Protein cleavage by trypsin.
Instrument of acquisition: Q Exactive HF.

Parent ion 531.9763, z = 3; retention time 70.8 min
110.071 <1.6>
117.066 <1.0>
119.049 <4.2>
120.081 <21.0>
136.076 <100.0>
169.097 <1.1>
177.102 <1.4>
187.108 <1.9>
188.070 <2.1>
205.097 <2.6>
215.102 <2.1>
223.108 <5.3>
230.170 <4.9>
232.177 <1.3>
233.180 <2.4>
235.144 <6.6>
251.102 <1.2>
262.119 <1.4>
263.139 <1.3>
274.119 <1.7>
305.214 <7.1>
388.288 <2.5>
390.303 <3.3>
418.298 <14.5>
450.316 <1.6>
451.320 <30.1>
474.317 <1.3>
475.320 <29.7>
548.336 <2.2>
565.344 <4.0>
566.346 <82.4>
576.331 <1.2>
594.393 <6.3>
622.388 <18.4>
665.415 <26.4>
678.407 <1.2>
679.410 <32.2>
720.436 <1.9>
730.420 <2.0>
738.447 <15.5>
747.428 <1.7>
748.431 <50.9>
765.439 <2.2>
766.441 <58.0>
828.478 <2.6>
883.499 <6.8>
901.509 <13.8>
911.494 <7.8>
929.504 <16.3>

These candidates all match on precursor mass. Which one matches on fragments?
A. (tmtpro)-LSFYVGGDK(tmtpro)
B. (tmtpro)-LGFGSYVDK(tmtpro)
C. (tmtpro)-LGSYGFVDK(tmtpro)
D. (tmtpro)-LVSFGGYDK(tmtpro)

It is B, (tmtpro)-LGFGSYVDK(tmtpro). The number of matched b and y ions is 3 for A, 10 for B, 6 for C and 3 for D.

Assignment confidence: firm
Marked peaks:
m/z 120.081: imm F
m/z 136.076: imm Y
m/z 177.102: internal GF-CO
m/z 187.108: internal VD-CO
m/z 205.097: internal GF
m/z 215.102: internal VD
m/z 223.108: internal SY-CO
m/z 235.144: internal YV-CO
m/z 251.102: internal SY
m/z 262.119: internal GFG
m/z 263.139: internal YV
m/z 305.214: tag ion
m/z 390.303: a1
m/z 418.298: b1
m/z 451.320: y1
m/z 475.320: b2
m/z 548.336: y2-H2O
m/z 566.346: y2
m/z 594.393: a3
m/z 622.388: b3
m/z 665.415: y3
m/z 679.410: b4
m/z 738.447: a5
m/z 748.431: b5-H2O
m/z 766.441: b5
m/z 828.478: y4
m/z 901.509: a6
m/z 911.494: b6-H2O
m/z 929.504: b6